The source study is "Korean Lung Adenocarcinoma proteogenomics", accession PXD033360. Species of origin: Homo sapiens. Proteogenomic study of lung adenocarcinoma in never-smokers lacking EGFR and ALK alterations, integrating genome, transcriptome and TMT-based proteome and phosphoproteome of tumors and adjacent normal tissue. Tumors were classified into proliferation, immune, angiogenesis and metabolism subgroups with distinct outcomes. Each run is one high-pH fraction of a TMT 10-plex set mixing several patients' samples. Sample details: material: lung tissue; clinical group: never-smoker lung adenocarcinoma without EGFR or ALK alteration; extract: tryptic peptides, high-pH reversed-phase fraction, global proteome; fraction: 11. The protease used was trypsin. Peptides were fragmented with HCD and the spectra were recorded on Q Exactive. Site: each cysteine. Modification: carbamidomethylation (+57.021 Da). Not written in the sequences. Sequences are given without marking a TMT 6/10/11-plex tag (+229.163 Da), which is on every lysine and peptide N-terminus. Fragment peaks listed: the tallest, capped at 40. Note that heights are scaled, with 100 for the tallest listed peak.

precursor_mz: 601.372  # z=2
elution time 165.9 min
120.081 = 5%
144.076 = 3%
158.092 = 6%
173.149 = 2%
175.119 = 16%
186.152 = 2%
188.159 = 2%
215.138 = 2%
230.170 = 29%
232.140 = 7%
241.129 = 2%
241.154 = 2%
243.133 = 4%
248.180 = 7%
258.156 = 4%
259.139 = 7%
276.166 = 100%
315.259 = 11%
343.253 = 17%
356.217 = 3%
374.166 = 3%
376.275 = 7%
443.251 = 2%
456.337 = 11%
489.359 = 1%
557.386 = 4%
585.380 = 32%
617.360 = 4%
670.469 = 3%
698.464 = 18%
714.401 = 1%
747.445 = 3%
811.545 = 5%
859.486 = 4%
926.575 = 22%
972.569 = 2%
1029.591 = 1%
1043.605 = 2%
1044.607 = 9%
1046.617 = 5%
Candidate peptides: {"ILELLDTR": "more likely than not"}
Annotated peaks: y1-NH3 at 158.092, y1 at 175.119, internal LE-CO at 215.138, cleaved tag at 230.170, internal LE at 243.133, y2-H2O at 258.156, y2-NH3 at 259.139, y2 at 276.166, a1 at 315.259, b1 at 343.253, internal LEL at 356.217, y3-NH3 at 374.166, internal LLDT at 443.251, b2 at 456.337, a3 at 557.386, b3 at 585.380, y5 at 617.360, a4 at 670.469, b4 at 698.464, b5 at 811.545, y7 at 859.486, b6 at 926.575